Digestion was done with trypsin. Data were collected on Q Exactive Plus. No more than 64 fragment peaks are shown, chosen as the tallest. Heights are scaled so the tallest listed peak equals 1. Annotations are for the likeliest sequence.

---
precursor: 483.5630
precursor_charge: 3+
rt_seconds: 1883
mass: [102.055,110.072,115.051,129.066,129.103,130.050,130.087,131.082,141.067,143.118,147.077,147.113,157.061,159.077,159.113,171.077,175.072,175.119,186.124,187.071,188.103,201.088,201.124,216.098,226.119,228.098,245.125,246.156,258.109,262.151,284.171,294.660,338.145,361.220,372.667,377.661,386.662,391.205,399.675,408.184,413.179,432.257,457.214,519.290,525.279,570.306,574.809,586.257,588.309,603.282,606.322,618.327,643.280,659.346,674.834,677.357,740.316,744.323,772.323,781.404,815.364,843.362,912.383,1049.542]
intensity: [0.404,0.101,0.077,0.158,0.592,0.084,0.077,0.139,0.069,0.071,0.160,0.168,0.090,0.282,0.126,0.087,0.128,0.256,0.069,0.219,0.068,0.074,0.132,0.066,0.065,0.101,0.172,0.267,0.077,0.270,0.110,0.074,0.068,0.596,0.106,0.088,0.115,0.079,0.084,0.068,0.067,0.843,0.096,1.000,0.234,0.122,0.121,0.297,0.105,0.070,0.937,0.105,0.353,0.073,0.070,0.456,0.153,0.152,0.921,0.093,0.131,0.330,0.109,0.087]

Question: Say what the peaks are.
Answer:
175.12 y(1) +R
262.15 y(2) +S
361.22 y(3) +V
432.26 y(4) +A
519.29 y(5) +S
606.32 y(6) +S
677.36 y(7) +A
115.05 b(2) +GG
457.21 b(5) +GRE
586.26 b(6) +E
643.28 b(7) +G
772.32 b(8) +E
386.66 b(8)^2+
843.36 b(9) +A
245.13 y(2)-NH3
588.31 y(6)-H2O
294.66 y(6)-H2O^2+
659.35 y(7)-H2O
377.66 b(8)-H2O^2+
413.18 b(9)-H2O^2+
912.38 b(10)-H2O
744.32 a(8)
815.36 a(9)
131.08 internal AS-CO
141.07 internal AS-H2O
147.08 internal SS-CO
157.06 internal SS-H2O
159.08 internal AS
175.07 internal SS
187.07 internal EG
201.09 internal EA
258.11 internal GEA
102.06 Imm-E

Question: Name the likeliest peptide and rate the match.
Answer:
1. GGGREEGEASSAVSR - 99%

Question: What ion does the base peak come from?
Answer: The ion at m/z 519.290 is y(5), corresponding to the last 5 residues (SAVSR), charge 1+.

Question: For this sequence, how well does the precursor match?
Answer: The error is +1.4 ppm relative to the theoretical m/z of 483.5623.